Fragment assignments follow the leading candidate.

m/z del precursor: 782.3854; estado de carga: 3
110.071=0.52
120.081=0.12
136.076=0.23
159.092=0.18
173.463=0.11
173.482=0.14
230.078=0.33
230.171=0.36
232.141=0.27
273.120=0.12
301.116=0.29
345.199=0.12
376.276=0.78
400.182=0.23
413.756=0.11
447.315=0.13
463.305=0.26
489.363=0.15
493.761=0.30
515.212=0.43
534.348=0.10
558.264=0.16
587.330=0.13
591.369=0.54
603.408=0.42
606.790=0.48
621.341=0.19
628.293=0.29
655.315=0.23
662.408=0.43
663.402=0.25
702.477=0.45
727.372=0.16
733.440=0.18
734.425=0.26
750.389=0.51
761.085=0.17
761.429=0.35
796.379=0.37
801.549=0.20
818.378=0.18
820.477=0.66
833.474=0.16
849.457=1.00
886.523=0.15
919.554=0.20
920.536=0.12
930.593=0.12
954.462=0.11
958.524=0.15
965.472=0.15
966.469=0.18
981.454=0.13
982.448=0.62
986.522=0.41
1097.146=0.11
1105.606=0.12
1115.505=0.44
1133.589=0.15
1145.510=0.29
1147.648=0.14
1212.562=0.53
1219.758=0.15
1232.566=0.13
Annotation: y2+ at 232.141, y5+ at 558.264, y6+ at 655.315, y7+ at 818.378, y10+ at 1115.505, y11+ at 1212.562, y11++ at 606.790, b3+ at 621.341, b4+ at 750.389, b5+ at 849.457, b6+ at 986.522, b6++ at 493.761, b7+ at 1133.589, a6+ at 958.524, imm(H) at 110.071, imm(F) at 120.081, imm(Y) at 136.076, whole tag at 230.171
Proposed peptide: (tmt)-LYDEVHFPPAEYPNPDGR
Certainty: high, 99%
Chemical formula: C105[13C]4H154N25[15N]O32
Calculated monoisotopic mass: 2344.1327 Da
Precursor error: +0.7 ppm
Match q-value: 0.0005
Protein match: Intraflagellar transport protein 144 (IFT144, A9XPA7)
Location: 46-63
Measured neutral mass: 2344.134 Da
Stretches of unproven order: L1-D3, P9-E11, N14-D16, G17-R18

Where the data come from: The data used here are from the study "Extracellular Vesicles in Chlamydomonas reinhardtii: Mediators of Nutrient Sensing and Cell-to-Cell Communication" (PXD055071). Source organism: Chlamydomonas reinhardtii. The study examines extracellular vesicles released by the green microalga Chlamydomonas reinhardtii at different growth stages and under nitrogen depletion. EV proteomes were compared across logarithmic growth, nitrogen depletion and plateau (stationary) stage cultures, each in triplicate. Sample conditions: material: extracellular vesicles from culture medium. The digestion used trypsin. Mass spectrometer Orbitrap Fusion, fragmentation HCD.